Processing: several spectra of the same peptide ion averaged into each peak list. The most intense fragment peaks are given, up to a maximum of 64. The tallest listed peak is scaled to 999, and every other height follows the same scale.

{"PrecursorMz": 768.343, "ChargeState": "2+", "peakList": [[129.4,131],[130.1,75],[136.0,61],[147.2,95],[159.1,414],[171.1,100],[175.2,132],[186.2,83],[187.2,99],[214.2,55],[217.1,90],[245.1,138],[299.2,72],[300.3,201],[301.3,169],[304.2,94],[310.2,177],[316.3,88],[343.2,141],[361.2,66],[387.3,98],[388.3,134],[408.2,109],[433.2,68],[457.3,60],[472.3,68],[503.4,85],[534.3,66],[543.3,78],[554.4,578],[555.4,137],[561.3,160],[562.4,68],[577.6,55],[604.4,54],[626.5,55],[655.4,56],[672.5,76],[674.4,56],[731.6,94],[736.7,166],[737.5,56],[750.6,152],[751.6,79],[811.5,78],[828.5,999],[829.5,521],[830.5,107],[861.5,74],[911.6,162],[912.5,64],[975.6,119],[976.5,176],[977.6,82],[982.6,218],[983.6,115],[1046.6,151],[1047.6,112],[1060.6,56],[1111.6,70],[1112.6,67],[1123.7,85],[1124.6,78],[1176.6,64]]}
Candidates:
  SSWEAM[+15.9949]PGLQEER 0.99
Calculated monoisotopic mass: 1534.6722 Da | Backbone bonds with an ion: 6 of 12 | Stretches of unproven order: S1-W3, A5-M6, P7-G8, L9-Q10, E12-R13
Fragment assignments: [(828.5, "y7"), (829.5, "y7 isotope"), (159.1, "imm(W)"), (561.3, "y4 or b5"), (1046.6, "y9"), (343.2, "b3-H2O"), (175.2, "b2 or y1"), (975.6, "y8 or b9"), (1047.6, "y9 isotope"), (147.2, "a2"), (304.2, "y2"), (811.5, "y7-NH3"), (433.2, "y3"), (472.3, "b4-H2O"), (361.2, "b3"), (674.4, "y5")]

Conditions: The sample comes from Zea mays. Fragmentation technique: HCD. Fragments were measured at unit resolution, so match them within 0.5 m/z.